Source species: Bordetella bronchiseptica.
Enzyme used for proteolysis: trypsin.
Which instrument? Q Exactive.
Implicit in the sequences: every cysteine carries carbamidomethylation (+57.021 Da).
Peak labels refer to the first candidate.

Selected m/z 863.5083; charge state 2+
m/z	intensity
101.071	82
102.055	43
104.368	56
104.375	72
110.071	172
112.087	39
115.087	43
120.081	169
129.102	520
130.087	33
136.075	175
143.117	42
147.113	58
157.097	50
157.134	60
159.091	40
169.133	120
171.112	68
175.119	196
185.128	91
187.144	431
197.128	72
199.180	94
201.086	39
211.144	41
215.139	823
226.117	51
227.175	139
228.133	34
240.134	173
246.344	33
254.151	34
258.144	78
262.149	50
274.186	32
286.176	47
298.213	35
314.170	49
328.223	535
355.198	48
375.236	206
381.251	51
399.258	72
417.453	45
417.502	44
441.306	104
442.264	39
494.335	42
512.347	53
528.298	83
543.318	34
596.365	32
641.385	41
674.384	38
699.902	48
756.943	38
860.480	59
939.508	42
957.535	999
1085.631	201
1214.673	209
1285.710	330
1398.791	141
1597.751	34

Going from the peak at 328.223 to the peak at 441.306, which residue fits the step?
They sit 113.083 apart, and that matches leucine or isoleucine (L/I) (residue mass 113.084).

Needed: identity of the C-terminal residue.
R (arginine).

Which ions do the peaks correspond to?
175.119 = y1, 262.149 = y2, 375.236 = y3, 674.384 = y6, 860.480 = y8, 957.535 = y9, 1085.631 = y10, 543.318 = y10++, 1214.673 = y11, 1285.710 = y12, 1398.791 = y13, 699.902 = y13++, 215.139 = b2, 328.223 = b3, 441.306 = b4, 512.347 = b5, 641.385 = b6, 197.128 = b2-H2O, 494.335 = b5-H2O, 187.144 = a2, 143.117 = int. VA-CO, 157.134 = int. IA-CO, 171.112 = int. VA, 185.128 = int. IA, 199.180 = int. LI-CO, 201.086 = int. AE, 227.175 = int. LI, 240.134 = int. EK-H2O, 258.144 = int. EK, 298.213 = int. IIA, 314.170 = int. IAE, 355.198 = int. EKP, 442.264 = int. IAEK, 102.055 = imm(E), 112.087 = imm(R-NH3)

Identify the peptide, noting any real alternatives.
#1 TLIIAEKPSVALDISR (prob. 99%)

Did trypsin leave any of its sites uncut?
No.

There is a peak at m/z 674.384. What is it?
m/z 674.384 is due to y6, that is, the last 6 residues (ALDISR), charge 1+.

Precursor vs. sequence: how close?
Calculated m/z: 863.5091; error: -0.9 ppm.

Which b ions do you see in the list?
b2, b3, b4, b5 and b6.